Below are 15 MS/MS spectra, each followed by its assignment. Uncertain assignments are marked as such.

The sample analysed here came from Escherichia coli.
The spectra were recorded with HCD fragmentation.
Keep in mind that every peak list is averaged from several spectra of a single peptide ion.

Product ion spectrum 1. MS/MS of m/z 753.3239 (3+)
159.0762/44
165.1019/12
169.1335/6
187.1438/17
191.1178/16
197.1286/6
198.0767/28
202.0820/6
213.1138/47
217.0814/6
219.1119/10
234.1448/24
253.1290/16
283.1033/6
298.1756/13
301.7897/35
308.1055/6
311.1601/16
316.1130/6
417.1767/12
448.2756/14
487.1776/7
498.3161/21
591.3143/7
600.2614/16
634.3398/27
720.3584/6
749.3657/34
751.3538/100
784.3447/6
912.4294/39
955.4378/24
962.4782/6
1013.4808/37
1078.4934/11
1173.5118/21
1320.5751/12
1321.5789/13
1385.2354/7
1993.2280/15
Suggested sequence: DAEGNITT[Phospho]IFCTYDADTLSK [0.65]; DAEGNIT[Phospho]TIFCTYDADTLSK [0.35]
Same sequence; the site is what is uncertain.
Ions assigned (best match):
  159.0762 a(2)
  234.1448 y(2)
  316.1130 b(3)
  448.2756 y(4)
  487.1776 b(5)
  600.2614 b(6)
  634.3398 y(6)
  749.3657 y(7)
  784.3447 b(8)-H3PO4
  912.4294 y(8)
  1013.4808 y(9)

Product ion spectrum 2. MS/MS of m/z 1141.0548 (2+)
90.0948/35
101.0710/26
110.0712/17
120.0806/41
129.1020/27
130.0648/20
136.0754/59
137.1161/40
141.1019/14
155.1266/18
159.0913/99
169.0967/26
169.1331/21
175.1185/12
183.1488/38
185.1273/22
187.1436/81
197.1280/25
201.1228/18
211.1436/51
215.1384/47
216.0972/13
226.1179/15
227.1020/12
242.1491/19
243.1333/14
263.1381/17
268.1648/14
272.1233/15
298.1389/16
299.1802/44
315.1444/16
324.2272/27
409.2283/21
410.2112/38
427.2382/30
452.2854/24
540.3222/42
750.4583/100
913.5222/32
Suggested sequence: TLSDWDGVWQSVYPLLQ[Deamidated]SGK[Deamidated] [0.35]; TLSDWDGVWQ[Deamidated]SVYPLLQSGK[Deamidated] [0.25]; APVPMTWAFM[Oxidation]MREAGFPAVR [0.10]
Ions assigned (best match):
  101.0710 imm. Q
  136.0754 imm. Y
  159.0913 imm. W
  187.1436 a(2)
  197.1280 b(2)-H2O
  215.1384 b(2)
  272.1233 int(DGV)
  324.2272 int(PLL)

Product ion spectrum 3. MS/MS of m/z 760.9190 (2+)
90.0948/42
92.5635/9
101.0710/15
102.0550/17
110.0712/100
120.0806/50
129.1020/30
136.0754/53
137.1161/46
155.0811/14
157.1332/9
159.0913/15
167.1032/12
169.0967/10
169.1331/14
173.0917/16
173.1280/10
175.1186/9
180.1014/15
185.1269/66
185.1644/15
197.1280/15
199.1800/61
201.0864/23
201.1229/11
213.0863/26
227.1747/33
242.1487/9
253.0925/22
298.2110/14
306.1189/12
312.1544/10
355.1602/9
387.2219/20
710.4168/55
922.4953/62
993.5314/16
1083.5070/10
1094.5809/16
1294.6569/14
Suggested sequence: LIAETAPDANNLLR[Label:13C(6)15N(4)] [0.99]
Ions assigned:
  102.0550 imm. E
  185.1269 y(1)
  199.1800 a(2)
  227.1747 b(2)
  298.2110 b(3)
  355.1602 int(APDA)
  710.4168 y(6)
  922.4953 y(8)
  993.5314 y(9)
  1094.5809 y(10)
  1294.6569 y(12)

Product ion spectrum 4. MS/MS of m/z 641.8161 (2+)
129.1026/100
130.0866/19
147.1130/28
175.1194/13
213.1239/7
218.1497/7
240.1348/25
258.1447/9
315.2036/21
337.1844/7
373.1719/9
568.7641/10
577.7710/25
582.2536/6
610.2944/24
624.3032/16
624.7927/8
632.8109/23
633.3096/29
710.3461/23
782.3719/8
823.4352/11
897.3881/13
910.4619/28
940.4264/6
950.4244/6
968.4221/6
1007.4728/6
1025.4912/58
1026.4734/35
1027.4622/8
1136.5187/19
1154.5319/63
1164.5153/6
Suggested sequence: KEDSISQGTPAK, carrying a sodium ion in place of a proton (+21.982 Da) at an undetermined site [0.99]
Ions assigned:
  240.1348 y(2)
  258.1447 b(2)
  337.1844 y(3)
  373.1719 b(3)
  568.7641 y(11)-H2O++
  577.7710 y(11)++
  632.8109 precursor-H2O++
  633.3096 precursor-NH3++
  710.3461 y(7)
  823.4352 y(8)
  910.4619 y(9)
  1007.4728 y(10)-H2O
  1025.4912 y(10)
  1026.4734 b(10)-NH3
  1027.4622 b(10)-NH3 isotope
  1136.5187 y(11)-H2O
  1154.5319 y(11)

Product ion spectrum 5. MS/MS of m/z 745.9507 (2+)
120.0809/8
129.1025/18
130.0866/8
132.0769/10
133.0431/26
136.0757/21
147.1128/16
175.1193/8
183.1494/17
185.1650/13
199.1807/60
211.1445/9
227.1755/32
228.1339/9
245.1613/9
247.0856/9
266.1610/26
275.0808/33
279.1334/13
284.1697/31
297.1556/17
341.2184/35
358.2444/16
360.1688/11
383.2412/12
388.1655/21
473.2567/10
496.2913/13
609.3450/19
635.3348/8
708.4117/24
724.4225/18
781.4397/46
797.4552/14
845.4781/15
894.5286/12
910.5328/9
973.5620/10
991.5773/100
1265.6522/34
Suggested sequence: VIGPTLIGASQLPPK [0.90]
Ions assigned:
  129.1025 y(1)-H2O
  130.0866 y(1)-NH3
  147.1128 y(1)
  185.1650 a(2)
  341.2184 y(3)
  797.4552 y(8)
  910.5328 y(9)

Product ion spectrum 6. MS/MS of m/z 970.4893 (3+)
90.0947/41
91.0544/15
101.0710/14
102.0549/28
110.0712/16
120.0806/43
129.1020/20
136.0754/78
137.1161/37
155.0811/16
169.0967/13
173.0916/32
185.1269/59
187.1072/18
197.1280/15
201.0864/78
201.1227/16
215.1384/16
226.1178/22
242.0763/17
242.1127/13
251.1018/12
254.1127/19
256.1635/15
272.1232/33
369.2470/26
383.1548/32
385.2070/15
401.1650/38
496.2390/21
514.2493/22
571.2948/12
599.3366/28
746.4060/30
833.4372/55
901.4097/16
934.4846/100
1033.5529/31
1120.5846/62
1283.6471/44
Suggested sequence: EAAEILAK[Label:13C(6)15N(2)]DYGVGSDVYSVTSFTELAR[Label:13C(6)15N(4)] [0.99]
Ions assigned:
  102.0549 a(1)
  120.0806 imm. F
  136.0754 imm. Y
  169.0967 int(SV-H2O)
  173.0916 a(2)
  185.1269 y(1)
  187.1072 int(SV)
  201.0864 b(2)
  201.1227 int(VT)
  251.1018 int(YS)
  254.1127 b(3)-H2O
  256.1635 y(2)
  272.1232 b(3)
  369.2470 y(3)
  383.1548 b(4)-H2O
  385.2070 int(AAEI)
  401.1650 b(4)
  496.2390 b(5)-H2O
  514.2493 b(5)
  599.3366 y(5)
  746.4060 y(6)
  833.4372 y(7)
  934.4846 y(8)
  1033.5529 y(9)
  1120.5846 y(10)
  1283.6471 y(11)

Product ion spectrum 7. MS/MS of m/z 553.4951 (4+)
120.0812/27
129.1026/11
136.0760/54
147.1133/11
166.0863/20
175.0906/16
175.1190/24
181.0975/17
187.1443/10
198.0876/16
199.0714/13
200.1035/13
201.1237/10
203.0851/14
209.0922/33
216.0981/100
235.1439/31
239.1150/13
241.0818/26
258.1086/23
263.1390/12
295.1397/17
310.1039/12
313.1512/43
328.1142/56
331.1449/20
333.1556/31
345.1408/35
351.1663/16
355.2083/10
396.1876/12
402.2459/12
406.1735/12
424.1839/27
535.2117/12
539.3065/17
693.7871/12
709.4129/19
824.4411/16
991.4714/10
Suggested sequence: YVETDNTGDDNYDGLHQVR [0.90]
Ions assigned:
  136.0760 imm. Y
  175.1190 y(1)
  235.1439 a(2)
  263.1390 b(2)
  355.2083 y(6)++
  402.2459 y(3)
  539.3065 y(4)
  709.4129 y(6)
  824.4411 y(7)

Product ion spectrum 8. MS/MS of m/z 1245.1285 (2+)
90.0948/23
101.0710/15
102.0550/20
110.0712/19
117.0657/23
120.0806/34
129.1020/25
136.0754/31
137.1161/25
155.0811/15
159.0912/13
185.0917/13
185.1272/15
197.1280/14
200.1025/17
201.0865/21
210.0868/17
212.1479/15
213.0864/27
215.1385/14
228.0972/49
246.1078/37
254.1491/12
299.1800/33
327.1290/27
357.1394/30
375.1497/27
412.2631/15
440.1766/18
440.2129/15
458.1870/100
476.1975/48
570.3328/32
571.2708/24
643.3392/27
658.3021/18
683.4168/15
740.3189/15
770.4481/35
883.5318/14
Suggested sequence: STETLSFTPDNINADISLGTLSGK[Label:13C(6)15N(2)] [0.90]
Ions assigned:
  102.0550 imm. E
  120.0806 imm. F
  137.1161 y(1)-H2O
  212.1479 y(2)
  299.1800 y(3)
  412.2631 y(4)
  570.3328 y(6)
  683.4168 y(7)
  770.4481 y(8)
  883.5318 y(9)

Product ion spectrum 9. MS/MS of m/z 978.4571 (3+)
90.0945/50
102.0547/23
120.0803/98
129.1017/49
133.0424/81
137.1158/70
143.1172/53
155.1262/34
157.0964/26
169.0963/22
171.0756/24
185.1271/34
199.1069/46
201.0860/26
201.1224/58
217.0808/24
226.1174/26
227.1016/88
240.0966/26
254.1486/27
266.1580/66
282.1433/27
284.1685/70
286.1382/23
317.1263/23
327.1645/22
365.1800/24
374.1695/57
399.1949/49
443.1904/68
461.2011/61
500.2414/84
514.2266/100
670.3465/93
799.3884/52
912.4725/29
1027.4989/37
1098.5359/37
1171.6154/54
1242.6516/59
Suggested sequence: not identified

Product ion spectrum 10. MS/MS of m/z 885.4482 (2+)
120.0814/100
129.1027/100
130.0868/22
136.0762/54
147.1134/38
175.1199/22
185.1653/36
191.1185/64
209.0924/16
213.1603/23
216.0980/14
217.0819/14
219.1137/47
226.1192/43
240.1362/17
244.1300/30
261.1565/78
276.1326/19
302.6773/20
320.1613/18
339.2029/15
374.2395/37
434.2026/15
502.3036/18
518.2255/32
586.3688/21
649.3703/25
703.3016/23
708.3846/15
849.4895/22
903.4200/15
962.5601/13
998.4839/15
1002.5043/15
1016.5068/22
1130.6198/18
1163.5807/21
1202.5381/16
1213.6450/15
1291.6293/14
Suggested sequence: AFTDM[Carbamidomethyl]QGLSLFQLNK [0.95]
Ions assigned:
  120.0814 imm. F
  129.1027 y(1)-H2O
  130.0868 y(1)-NH3
  147.1134 y(1)
  191.1185 a(2)
  217.0819 int(TD)
  219.1137 b(2)
  244.1300 y(2)-NH3
  261.1565 y(2)
  276.1326 int(FQ)
  320.1613 b(3)
  374.2395 y(3)
  502.3036 y(4)
  649.3703 y(5)
  849.4895 y(7)
  1130.6198 y(10)-NH3

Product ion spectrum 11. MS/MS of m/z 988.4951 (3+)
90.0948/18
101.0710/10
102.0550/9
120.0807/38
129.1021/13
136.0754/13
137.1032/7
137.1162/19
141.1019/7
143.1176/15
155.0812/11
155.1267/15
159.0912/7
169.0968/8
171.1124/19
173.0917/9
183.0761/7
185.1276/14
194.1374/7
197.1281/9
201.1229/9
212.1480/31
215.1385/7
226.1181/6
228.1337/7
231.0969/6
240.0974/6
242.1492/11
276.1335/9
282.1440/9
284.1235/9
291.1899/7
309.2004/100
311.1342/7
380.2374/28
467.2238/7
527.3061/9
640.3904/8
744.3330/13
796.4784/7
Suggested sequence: AVAEGANMPTTIEATELF[Deamidated]QQAGVLFAPGK[Deamidated] [0.60]
Ions assigned:
  101.0710 imm. Q
  102.0550 imm. E
  120.0807 imm. F
  143.1176 a(2)
  171.1124 b(2)
  242.1492 b(3)
  744.3330 b(8)

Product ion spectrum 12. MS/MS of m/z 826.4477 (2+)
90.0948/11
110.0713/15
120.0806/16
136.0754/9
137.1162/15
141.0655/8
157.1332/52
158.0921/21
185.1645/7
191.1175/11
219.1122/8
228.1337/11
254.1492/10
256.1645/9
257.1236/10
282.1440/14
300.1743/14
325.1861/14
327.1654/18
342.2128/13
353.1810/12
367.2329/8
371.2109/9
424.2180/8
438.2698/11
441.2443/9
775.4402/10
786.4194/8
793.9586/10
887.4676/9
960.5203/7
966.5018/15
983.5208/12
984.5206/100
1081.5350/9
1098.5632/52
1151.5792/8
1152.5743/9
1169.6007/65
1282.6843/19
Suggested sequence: AINALANPTTNSYK[Label:13C(6)15N(2)]R[Label:13C(6)15N(4)] [0.99]
Ions assigned:
  136.0754 imm. Y
  157.1332 a(2)
  228.1337 int(IN)
  256.1645 int(ALA)
  282.1440 b(3)-NH3
  300.1743 int(YK[Label:13C(6)15N(2)])
  353.1810 b(4)-NH3
  786.4194 y(6)
  887.4676 y(7)
  966.5018 y(8)-H2O
  984.5206 y(8)
  1098.5632 y(9)
  1152.5743 y(10)-NH3
  1169.6007 y(10)
  1282.6843 y(11)

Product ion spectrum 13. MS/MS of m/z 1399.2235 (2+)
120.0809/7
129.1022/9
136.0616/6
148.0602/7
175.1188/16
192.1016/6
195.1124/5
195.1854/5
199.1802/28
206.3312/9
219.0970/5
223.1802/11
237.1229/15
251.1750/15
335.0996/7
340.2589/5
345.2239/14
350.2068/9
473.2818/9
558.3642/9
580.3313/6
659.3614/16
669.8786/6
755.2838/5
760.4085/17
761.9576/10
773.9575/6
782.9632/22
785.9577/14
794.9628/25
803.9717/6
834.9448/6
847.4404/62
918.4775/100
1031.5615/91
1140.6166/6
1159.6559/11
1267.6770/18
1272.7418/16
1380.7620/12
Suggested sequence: LYNDAGIS[Phospho]NDRILIKLASTWQGIR [0.80]; LY[Phospho]NDAGISNDRILIKLASTWQGIR [0.10]
Same sequence; the site is what is uncertain.
Ions assigned (best match):
  175.1188 y(1)
  340.2589 int(ILI)
  345.2239 y(3)
  473.2818 y(4)
  659.3614 y(5)
  760.4085 y(6)
  847.4404 y(7)
  918.4775 y(8)
  1031.5615 y(9)
  1159.6559 y(10)
  1272.7418 y(11)

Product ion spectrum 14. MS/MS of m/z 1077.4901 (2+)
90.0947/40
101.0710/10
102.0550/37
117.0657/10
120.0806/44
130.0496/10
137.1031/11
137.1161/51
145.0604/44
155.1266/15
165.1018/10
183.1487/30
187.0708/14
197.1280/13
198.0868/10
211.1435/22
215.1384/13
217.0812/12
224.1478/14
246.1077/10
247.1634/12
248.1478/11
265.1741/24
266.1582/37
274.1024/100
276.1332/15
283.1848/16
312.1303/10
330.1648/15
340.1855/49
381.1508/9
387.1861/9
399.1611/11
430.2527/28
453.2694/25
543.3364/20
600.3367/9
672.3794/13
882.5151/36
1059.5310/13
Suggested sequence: SGEIDMT[Acetyl]NNSM[Oxidation]PIELFQK[Acetyl] [0.30]; SGEIDM[Oxidation]T[Acetyl]NNSMPIELFQK[Acetyl] [0.30]
Same sequence; the site is what is uncertain.
Ions assigned (best match):
  101.0710 imm. Q
  102.0550 imm. E
  117.0657 a(2)
  120.0806 imm. F
  145.0604 b(2)
  246.1077 a(3)
  274.1024 b(3)
  340.1855 int(PIE)
  387.1861 b(4)
  453.2694 int(PIEL)
  600.3367 int(PIELF)

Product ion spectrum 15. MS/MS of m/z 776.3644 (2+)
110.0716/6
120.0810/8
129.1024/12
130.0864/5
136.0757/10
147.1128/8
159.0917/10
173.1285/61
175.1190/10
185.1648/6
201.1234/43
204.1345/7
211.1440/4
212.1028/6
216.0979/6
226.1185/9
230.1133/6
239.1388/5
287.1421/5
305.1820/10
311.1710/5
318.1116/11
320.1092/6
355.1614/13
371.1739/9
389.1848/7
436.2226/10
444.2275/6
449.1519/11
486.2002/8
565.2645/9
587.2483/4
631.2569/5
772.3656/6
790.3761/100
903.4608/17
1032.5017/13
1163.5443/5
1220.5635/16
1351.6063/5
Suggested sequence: SLMGMEIPQEMTGK [0.99]
Ions assigned:
  129.1024 y(1)-H2O
  130.0864 y(1)-NH3
  147.1128 y(1)
  173.1285 a(2)
  201.1234 b(2)
  204.1345 y(2)
  211.1440 int(IP)
  226.1185 int(PQ)
  305.1820 y(3)
  318.1116 int(GME)
  320.1092 int(MGM)
  355.1614 int(PQE)
  371.1739 b(4)-H2O
  389.1848 b(4)
  436.2226 y(4)
  449.1519 int(MGME)
  486.2002 int(PQEM)
  565.2645 y(5)
  587.2483 int(PQEMT)
  631.2569 b(6)-H2O
  772.3656 y(7)-H2O
  790.3761 y(7)
  903.4608 y(8)
  1032.5017 y(9)
  1163.5443 y(10)
  1220.5635 y(11)
  1351.6063 y(12)